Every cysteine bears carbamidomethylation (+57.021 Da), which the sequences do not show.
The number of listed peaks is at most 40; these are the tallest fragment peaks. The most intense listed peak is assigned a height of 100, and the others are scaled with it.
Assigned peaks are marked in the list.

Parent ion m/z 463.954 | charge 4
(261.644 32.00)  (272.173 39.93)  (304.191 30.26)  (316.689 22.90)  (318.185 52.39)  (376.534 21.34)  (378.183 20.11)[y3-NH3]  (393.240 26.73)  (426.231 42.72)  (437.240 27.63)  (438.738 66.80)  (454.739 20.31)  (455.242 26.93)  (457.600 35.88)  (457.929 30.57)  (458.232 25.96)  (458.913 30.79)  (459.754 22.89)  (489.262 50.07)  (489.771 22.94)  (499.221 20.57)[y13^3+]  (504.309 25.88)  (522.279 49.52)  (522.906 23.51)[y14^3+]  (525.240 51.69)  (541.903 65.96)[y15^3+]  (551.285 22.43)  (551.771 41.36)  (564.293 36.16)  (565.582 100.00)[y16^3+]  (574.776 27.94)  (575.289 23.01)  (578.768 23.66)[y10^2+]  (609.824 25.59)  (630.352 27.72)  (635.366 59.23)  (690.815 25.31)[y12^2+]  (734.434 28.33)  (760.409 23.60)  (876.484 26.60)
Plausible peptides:
#1 SAAGADSHASHAEHEGYR: weak

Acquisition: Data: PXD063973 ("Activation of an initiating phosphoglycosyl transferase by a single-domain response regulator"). Source species: Myxococcus xanthus DK 1622. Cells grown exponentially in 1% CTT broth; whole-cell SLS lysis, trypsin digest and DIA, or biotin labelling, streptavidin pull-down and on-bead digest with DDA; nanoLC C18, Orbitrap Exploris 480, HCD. Sample details: strain: DK1622 background; material: cells. The peptides result from digestion with trypsin. The measurements used Orbitrap Exploris 480 as the mass spectrometer and HCD for fragmentation.